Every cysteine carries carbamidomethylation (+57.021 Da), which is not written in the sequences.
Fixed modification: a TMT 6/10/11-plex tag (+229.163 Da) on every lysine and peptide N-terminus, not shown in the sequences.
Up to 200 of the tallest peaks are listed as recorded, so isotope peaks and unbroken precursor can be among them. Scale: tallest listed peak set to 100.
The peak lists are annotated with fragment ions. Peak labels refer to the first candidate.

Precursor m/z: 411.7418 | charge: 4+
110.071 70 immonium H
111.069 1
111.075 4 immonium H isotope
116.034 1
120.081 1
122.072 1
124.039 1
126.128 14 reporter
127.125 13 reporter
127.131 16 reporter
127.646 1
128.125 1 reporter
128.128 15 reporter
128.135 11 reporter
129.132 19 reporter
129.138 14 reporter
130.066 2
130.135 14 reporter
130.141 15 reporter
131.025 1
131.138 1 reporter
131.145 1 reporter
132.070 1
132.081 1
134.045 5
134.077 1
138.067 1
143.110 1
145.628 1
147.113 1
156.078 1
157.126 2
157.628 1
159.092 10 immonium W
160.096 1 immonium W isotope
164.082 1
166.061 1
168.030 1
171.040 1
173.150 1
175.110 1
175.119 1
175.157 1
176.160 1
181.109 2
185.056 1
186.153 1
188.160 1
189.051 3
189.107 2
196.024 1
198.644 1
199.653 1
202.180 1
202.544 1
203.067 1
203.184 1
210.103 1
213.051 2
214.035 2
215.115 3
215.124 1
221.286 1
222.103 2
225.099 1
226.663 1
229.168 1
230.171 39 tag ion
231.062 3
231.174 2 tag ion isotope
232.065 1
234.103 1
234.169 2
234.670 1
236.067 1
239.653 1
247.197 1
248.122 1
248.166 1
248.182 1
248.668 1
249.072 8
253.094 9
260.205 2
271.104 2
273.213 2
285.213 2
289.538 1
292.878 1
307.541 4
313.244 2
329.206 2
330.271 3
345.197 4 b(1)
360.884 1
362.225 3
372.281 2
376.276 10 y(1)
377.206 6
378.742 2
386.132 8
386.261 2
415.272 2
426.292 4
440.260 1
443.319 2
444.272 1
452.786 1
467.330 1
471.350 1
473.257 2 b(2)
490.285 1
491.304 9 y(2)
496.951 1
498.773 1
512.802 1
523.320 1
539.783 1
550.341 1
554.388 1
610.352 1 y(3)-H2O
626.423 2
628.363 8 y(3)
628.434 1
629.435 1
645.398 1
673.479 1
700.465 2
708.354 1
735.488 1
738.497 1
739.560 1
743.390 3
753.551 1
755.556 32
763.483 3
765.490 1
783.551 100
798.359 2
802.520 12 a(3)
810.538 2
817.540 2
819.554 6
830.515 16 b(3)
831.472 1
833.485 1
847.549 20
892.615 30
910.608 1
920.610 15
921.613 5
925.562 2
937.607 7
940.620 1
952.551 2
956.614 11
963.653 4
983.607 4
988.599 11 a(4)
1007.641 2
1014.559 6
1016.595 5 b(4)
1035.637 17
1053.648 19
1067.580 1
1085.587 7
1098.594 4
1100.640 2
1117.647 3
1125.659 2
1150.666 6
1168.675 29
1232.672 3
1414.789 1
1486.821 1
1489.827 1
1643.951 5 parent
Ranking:
  DQKWHDK (confident)
PTMs: only the fixed ones
Precursor mass error: -1.1 ppm
Matched intensity: 40%
Bond coverage: 6 of 6
Organism: Homo sapiens
Neutral mass: 1642.938 Da
Residues whose order the peaks leave open: none

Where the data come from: Species sampled: Homo sapiens. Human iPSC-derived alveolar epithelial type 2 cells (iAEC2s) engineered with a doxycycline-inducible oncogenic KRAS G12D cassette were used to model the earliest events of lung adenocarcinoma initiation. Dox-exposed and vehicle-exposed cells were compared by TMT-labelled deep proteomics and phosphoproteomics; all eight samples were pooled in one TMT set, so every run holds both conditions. Experimental condition: strain: iPSC line with NKX2-1 GFP and SFTPC tdTomato reporters; material: iPSC-derived alveolar epithelial type 2 cells; genotype: doxycycline-inducible KRAS G12D in AAVS1; extract: whole proteome; tmt mix: doxycycline vs vehicle. Digestion was done with trypsin. MS used: Q Exactive HF-X. Where isotope peaks gave a fragment's charge, it was converted to its singly charged m/z.